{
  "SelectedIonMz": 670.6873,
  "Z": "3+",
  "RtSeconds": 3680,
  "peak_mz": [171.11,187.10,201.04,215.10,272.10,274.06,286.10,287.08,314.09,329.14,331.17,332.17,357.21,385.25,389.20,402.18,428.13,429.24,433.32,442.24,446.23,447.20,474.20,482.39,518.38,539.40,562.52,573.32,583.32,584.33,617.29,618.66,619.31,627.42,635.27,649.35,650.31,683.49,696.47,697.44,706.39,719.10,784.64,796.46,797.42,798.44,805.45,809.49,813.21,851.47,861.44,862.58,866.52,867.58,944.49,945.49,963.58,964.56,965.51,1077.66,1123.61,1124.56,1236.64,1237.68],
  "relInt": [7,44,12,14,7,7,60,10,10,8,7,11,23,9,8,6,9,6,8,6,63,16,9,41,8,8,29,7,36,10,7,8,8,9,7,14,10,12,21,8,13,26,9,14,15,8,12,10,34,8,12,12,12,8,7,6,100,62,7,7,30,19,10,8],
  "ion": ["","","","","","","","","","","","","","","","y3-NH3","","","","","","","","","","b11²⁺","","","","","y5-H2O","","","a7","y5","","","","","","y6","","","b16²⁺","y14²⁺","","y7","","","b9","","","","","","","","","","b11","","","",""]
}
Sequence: ASGDSAR(+10)PVLLQVAESAYR(+10) - 0.99
Modified residues: a heavy SILAC label on R7 and a heavy SILAC label on R19; Precursor mass error: -2.2 ppm; Intensity explained: 10%; Order not fixed by the main ion series: A1-S5, A6-V9, E15-S16, A17-R19

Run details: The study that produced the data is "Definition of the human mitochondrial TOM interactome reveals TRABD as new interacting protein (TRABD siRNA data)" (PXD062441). Source species: Homo sapiens. Proteins were subjected to digestion with trypsin. Mass spectrometer: Orbitrap Ascend. Fragmentation method: HCD. Fragments were measured at unit resolution, so match them within 0.5 m/z.